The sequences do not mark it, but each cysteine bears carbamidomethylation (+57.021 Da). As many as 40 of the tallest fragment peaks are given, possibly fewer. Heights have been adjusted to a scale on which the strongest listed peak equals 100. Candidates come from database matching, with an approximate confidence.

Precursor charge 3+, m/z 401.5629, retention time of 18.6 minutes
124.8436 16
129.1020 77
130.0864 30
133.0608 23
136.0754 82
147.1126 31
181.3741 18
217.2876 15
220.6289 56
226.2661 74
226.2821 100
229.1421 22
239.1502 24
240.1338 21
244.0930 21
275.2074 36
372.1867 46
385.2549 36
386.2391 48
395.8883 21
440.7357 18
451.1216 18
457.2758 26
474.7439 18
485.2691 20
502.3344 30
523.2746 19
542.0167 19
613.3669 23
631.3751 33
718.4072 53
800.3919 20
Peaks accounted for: 147.1126 = y_1 +K; 275.2074 = y_2 +K; 502.3344 = y_4 +VQ; 631.3751 = y_5 +E; 718.4072 = y_6 +S; 372.1867 = b_3 +KDQ; 485.2691 = b_4 +I; 129.1020 = y_1-H2O; 130.0864 = y_1-NH3; 385.2549 = y_3-H2O; 386.2391 = y_3-NH3; 613.3669 = y_5-H2O; 457.2758 = a_4; 395.8883 = p-NH3³⁺
Best candidate: KDQISEVQKK (0.99)
Modified residues: none
Elemental formula: C51H91N15O18
Calculated monoisotopic mass: 1201.6667 Da
Precursor error: +0.2 ppm
Intensity explained: 47%
Bond coverage: 6 of 9
Source protein: Large ribosomal subunit protein eL24-related N-terminal domain-containing protein (CHLRE_09g391097v5, A0A2K3DE61)
Location: 87-96
Species: Chlamydomonas reinhardtii

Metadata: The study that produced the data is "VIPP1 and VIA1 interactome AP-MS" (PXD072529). The study's record names Synechocystis sp. PCC 6803 and Chlamydomonas reinhardtii. Digitonin lysis, anti-VIPP1 (Protein A Dynabeads) or anti-FLAG M2 immunoprecipitation, SDS-PAGE, in-gel reduction, alkylation and trypsin digestion; nano-LC C18 with Orbitrap Exploris 480 FAIMS DDA or Orbitrap Astral DIA. Sample details: extract: co-immunoprecipitation eluate, in-gel trypsin digest. Digest: trypsin. Fragmentation by HCD.